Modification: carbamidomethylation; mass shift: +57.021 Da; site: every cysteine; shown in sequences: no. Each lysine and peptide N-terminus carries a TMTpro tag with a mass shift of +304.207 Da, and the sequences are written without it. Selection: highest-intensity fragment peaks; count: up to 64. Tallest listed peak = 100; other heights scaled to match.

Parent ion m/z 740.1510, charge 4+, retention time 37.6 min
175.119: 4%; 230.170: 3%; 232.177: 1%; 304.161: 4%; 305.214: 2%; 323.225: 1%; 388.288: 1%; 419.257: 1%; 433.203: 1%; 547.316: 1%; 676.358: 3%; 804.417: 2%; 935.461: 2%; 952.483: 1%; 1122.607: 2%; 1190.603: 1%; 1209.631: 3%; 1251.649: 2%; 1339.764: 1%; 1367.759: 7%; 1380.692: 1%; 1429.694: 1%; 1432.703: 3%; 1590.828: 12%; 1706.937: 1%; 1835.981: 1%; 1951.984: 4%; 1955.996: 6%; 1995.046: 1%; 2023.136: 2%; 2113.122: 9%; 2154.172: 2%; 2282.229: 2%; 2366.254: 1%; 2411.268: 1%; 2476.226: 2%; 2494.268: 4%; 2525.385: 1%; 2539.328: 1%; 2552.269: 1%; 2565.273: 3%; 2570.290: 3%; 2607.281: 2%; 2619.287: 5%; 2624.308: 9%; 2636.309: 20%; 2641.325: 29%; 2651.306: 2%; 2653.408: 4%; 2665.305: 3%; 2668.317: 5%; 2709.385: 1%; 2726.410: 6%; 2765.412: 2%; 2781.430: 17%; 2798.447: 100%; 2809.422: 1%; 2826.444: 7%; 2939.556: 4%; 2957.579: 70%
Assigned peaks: {"175.119": "y1", "304.161": "y2", "433.203": "y3", "1122.607": "y6", "1251.649": "y7", "1380.692": "y8", "1590.828": "y10", "2023.136": "y11", "2154.172": "y12", "2282.229": "y13", "2411.268": "y14", "2539.328": "y15", "419.257": "b1", "547.316": "b2", "676.358": "b3", "804.417": "b4", "935.461": "b5", "1367.759": "b6", "1706.937": "b9", "1835.981": "b10", "2525.385": "b13", "1339.764": "a6", "2957.579": "prec", "305.214": "cleaved tag"}
Candidates:
  NQEQMKPLEEKQEEER (0.90)
Modified residues: only the fixed ones
Molecular formula: C107[13C]21H212N28[15N]6O42S
Mass error: +0.1 ppm
Intensity explained: 32%
Backbone bonds with an ion: 12 of 15
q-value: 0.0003
From protein: 26S proteasome regulatory subunit 4 (Psmc1, P62193)
Location: 81-96
Observed mass: 2956.575 Da

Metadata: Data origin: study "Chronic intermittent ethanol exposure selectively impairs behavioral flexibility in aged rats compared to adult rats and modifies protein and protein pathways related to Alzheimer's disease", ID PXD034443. Sample from Rattus norvegicus. The sample: material: hippocampus; time: aged (70 weeks old at start); tmt mix: ethanol gavage and water gavage rats; fraction: 18. Proteins were cut into peptides with trypsin. The instrument used was Q Exactive HF.